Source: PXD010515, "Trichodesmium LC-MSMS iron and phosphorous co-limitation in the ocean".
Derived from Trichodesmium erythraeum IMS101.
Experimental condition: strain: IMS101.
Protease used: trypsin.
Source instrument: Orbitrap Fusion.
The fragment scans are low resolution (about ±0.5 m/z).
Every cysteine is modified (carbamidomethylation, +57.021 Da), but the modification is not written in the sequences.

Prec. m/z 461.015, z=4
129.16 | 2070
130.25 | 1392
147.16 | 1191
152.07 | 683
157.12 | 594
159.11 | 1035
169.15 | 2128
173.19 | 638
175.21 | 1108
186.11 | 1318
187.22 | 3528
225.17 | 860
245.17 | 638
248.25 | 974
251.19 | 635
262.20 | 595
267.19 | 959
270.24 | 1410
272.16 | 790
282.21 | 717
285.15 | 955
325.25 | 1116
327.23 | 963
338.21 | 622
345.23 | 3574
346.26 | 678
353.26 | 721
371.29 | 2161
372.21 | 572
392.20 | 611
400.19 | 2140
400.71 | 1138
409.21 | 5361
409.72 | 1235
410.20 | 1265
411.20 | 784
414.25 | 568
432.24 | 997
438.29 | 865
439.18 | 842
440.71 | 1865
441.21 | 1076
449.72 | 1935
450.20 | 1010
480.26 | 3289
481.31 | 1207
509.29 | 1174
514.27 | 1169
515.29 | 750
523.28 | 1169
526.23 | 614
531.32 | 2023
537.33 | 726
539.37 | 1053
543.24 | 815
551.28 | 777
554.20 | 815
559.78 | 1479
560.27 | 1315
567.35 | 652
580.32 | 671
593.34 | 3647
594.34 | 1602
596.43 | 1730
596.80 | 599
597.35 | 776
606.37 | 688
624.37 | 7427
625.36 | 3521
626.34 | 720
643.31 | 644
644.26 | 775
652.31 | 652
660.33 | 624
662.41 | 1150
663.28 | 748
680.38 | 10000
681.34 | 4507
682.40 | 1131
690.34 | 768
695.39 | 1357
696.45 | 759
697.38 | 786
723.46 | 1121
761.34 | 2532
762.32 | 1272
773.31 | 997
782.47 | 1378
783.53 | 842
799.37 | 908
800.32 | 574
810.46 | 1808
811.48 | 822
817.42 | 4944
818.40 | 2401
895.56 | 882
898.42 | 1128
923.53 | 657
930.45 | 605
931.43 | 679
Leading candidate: TIRPVGVTSLHSIAFSR (99%)
Modified residues: none
Molecular formula: C82H137N25O23
Calculated monoisotopic mass: 1840.0319 Da
Bond coverage: 13 of 16
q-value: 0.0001
Protein: Transglutaminase-like (Tery_1534, Q115K9)
Location: 18-34
Protein's organism: Trichodesmium erythraeum
Order not shown by the fragments: T1-R3, P4-V5
Fragment assignments: 157.12 y1-H2O, 175.21 y1, 186.11 b3^2, 187.22 a2, 245.17 y2-NH3, 262.20 y2, 353.26 b3-H2O, 371.29 b3, 372.21 b3+i, 392.20 y3-NH3, 409.21 y3, 480.26 y4, 481.31 y4+i, 509.29 y9^2, 539.37 a5, 559.78 y10^2, 567.35 b5, 593.34 y5, 594.34 y5+i, 596.43 a6, 606.37 b6-H2O, 624.37 b6, 625.36 b6+i, 662.41 y6-H2O, 680.38 y6, 681.34 y6+i, 723.46 b7, 799.37 y7-H2O, 800.32 y7-H2O+i, 817.42 y7, 818.40 y7+i, 930.45 y8